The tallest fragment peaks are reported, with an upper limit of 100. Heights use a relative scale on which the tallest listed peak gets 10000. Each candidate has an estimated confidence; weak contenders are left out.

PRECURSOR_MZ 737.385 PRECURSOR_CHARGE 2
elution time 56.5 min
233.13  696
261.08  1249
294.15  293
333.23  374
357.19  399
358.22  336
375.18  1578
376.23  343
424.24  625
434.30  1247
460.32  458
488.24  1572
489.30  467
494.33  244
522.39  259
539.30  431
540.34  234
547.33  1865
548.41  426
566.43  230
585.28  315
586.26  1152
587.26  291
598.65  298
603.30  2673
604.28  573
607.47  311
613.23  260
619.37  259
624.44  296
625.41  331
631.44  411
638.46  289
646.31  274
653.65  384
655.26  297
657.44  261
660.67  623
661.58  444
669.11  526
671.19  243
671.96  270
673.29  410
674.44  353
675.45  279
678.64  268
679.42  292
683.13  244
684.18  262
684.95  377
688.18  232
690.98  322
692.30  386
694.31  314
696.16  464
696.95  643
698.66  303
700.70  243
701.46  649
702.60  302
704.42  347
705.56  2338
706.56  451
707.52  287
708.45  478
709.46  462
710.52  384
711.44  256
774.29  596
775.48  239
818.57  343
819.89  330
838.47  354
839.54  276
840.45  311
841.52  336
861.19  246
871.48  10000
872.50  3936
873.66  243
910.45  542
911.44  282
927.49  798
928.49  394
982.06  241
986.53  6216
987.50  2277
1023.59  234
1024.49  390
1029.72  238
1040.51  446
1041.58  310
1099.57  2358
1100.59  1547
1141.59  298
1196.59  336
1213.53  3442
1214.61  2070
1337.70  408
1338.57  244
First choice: M(+15.99)LNLDPNILTADK - 99%
Mods: oxidation on M1 | Chemical formula: C63H108N16O22S | Calculated monoisotopic mass: 1472.7545 Da | Residues whose order the peaks leave open: M1-L2, P6-I8, A11-K13
Labelled peaks:
233.13 → a2
261.08 → b2
333.23 → y3
357.19 → b3-H2O
375.18 → b3
376.23 → b3 13C
434.30 → y4
460.32 → a4
488.24 → b4
489.30 → b4 13C
547.33 → y5
548.41 → y5 13C
585.28 → b5-H2O
586.26 → b5-NH3
587.26 → b5-NH3 13C
603.30 → b5
604.28 → b5 13C
871.48 → y8
872.50 → y8 13C
910.45 → b8-NH3
911.44 → b8-NH3 13C
927.49 → b8
928.49 → b8 13C
986.53 → y9
987.50 → y9 13C
1023.59 → b9-NH3
1040.51 → b9
1041.58 → b9 13C
1099.57 → y10
1100.59 → y10 13C
1141.59 → b10
1196.59 → y11-NH3
1213.53 → y11
1214.61 → y11 13C

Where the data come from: In terms of species, the sample is from Trypanosoma cruzi Dm28c. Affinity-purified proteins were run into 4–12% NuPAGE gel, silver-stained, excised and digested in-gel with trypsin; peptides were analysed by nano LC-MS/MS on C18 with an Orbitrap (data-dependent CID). enzyme=trypsin. Which instrument? LTQ Orbitrap XL ETD. Fragment m/z values are accurate only to about 0.5.